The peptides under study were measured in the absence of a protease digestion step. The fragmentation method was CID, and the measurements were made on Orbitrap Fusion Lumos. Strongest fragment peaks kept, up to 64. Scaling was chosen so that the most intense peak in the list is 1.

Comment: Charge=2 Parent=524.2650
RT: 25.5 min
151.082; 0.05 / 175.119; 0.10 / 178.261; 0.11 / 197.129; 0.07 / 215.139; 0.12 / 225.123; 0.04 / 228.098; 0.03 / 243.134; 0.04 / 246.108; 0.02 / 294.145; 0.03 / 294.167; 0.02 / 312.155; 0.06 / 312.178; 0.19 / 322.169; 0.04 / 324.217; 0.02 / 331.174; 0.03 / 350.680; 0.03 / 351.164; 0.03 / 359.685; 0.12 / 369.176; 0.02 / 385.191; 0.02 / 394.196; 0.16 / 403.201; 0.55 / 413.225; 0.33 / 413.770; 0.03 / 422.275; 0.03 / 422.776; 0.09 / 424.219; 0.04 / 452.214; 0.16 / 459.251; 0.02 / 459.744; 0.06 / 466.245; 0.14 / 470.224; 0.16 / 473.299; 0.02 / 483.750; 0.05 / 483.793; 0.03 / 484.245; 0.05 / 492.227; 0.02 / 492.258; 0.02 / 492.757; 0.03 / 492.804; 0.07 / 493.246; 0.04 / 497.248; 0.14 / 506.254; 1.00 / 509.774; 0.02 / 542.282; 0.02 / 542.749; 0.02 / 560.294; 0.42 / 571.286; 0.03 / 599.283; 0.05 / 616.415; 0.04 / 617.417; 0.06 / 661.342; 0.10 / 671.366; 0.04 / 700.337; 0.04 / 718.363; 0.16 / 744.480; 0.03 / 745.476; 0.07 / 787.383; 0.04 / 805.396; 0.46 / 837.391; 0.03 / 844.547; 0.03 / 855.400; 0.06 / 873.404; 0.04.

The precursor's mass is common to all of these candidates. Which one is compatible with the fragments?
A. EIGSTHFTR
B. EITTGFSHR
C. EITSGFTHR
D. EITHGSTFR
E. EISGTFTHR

Answer: E
Ion types: b and y; matched: 9 for A, 7 for B, 9 for C, 6 for D and 13 for E.

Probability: 99%
Fragment ions: 175.119 is y1; 312.178 is y2; 413.225 is y3; 560.294 is y4; 661.342 is y5; 331.174 is y5^2; 718.363 is y6; 359.685 is y6^2; 805.396 is y7; 403.201 is y7^2; 459.744 is y8^2; 243.134 is b2; 873.404 is b8; 294.167 is y2-H2O; 542.282 is y4-H2O; 322.169 is y5-H2O^2; 350.680 is y6-H2O^2; 787.383 is y7-H2O; 394.196 is y7-H2O^2; 225.123 is b2-H2O; 312.155 is b3-H2O; 369.176 is b4-H2O; 470.224 is b5-H2O; 855.400 is b8-H2O; 215.139 is a2; 228.098 is internal SGT-H2O; 246.108 is internal SGT